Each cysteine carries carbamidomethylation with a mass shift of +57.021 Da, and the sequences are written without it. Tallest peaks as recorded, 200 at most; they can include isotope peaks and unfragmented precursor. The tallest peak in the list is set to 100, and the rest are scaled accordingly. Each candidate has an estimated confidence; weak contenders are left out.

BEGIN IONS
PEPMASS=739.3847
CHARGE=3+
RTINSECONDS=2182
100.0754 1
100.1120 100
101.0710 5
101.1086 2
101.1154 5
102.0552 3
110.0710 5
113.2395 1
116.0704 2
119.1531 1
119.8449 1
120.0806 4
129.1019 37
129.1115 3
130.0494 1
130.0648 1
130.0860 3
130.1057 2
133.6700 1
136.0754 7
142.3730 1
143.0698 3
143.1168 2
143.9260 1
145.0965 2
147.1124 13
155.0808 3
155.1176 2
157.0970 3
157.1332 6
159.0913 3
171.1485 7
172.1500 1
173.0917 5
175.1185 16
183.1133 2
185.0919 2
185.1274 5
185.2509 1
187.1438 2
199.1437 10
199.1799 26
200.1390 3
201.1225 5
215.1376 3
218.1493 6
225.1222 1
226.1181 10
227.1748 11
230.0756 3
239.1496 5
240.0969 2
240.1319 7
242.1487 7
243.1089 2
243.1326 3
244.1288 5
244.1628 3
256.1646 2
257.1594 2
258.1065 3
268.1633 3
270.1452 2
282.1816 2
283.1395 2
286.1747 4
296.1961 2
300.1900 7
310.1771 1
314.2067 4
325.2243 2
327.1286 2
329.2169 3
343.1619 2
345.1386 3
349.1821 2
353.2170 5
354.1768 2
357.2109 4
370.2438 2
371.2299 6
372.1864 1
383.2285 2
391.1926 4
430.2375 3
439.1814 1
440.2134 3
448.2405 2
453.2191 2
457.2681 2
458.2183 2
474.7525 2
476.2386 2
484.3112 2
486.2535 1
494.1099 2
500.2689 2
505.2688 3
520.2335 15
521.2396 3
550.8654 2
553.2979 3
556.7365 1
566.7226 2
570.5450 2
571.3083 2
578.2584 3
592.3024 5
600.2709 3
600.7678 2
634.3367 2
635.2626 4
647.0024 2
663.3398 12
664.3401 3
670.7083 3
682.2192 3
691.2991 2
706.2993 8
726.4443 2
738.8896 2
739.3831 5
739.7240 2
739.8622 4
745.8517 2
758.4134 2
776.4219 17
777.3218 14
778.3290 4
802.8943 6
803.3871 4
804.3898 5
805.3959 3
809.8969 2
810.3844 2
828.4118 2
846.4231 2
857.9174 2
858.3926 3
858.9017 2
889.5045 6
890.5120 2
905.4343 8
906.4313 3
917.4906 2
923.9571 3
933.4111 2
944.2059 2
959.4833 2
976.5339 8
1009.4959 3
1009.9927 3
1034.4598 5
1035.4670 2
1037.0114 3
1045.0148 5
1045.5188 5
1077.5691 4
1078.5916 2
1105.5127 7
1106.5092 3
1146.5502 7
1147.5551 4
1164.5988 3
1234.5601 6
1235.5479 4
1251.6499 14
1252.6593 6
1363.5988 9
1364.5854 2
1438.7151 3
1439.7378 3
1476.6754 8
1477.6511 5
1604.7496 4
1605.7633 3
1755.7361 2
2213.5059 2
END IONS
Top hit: none found
Observed mass: 2215.132 Da

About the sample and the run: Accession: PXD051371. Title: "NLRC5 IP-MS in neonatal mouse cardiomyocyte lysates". Species sampled: Mus musculus. Cleavage enzyme: trypsin. Instrument: Q Exactive HF (fragmentation by HCD).